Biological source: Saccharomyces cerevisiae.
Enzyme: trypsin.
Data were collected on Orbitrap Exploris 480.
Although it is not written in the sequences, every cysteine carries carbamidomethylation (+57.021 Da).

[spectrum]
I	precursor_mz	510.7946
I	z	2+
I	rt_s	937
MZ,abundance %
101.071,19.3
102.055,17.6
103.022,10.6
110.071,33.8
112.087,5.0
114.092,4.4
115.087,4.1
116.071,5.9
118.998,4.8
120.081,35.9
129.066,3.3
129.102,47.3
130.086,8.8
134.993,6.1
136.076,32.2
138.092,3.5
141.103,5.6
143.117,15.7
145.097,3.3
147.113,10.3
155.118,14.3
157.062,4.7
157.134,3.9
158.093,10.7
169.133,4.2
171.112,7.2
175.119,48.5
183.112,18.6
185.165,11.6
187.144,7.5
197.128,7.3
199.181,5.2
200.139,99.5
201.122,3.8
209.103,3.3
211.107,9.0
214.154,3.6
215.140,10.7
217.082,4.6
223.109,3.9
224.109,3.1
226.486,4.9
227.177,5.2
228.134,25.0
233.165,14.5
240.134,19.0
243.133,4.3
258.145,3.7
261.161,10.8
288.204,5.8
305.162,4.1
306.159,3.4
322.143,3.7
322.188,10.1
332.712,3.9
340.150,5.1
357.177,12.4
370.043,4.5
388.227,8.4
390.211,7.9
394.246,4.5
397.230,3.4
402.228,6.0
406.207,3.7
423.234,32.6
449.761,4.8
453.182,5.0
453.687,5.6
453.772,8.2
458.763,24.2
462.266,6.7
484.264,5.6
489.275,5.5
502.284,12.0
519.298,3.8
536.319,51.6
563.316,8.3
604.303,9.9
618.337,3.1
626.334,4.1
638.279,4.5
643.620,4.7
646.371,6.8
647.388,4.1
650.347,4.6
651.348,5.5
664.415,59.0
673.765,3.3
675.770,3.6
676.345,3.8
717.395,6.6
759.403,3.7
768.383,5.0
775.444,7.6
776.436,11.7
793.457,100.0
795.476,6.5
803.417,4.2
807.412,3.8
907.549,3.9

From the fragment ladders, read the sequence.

Precursor m/z 510.7946 at 2+ works out to 1019.575 Da neutral mass.

y-ion series, C-terminus onward, starting at 19.018 (water plus a proton):
y1 175.119: +156.101 = R
y2 322.188: +147.069 = F
y3 423.234: +101.046 = T
y4 536.319: +113.085 = L/I
y5 664.415: +128.096 = K
y6 793.457: +129.042 = E
From the final y ion to the whole peptide (MH+): 227.12 = a gap, perhaps A + R, or L/I + N, or Q + V

b ions, from the N-terminus, starting at a proton (1.007):
b2 228.134: +227.127 = a gap, perhaps A + R, or L/I + N, or Q + V
b3 357.177: +129.043 = E

From these steps alone: [227.127]EKLTFR. Leu and Ile weigh the same, so both are written L.

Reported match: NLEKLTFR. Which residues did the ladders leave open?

227.127 = NL (calculated 227.127)
Its calculated mass is 1019.576 Da, and the precursor gives 1019.575.

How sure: firm, 99%
What each peak is: 175.12 -> y1, 322.19 -> y2, 423.23 -> y3, 536.32 -> y4, 664.42 -> y5, 332.71 -> y5^2+, 793.46 -> y6, 397.23 -> y6^2+, 453.77 -> y7^2+, 228.13 -> b2, 357.18 -> b3, 158.09 -> y1-NH3, 305.16 -> y2-NH3, 406.21 -> y3-NH3, 519.30 -> y4-NH3, 647.39 -> y5-NH3, 775.44 -> y6-H2O, 776.44 -> y6-NH3, 388.23 -> y6-H2O^2+, 211.11 -> b2-NH3, 340.15 -> b3-NH3, 200.14 -> a2, 502.28 -> precursor-NH3^2+, 187.14 -> int LT-CO, 197.13 -> int LT-H2O, 215.14 -> int LT, 240.13 -> int EK-H2O, 243.13 -> int LE, 258.15 -> int EK, 102.06 -> Imm-E, 112.09 -> Imm-R-NH3, 120.08 -> Imm-F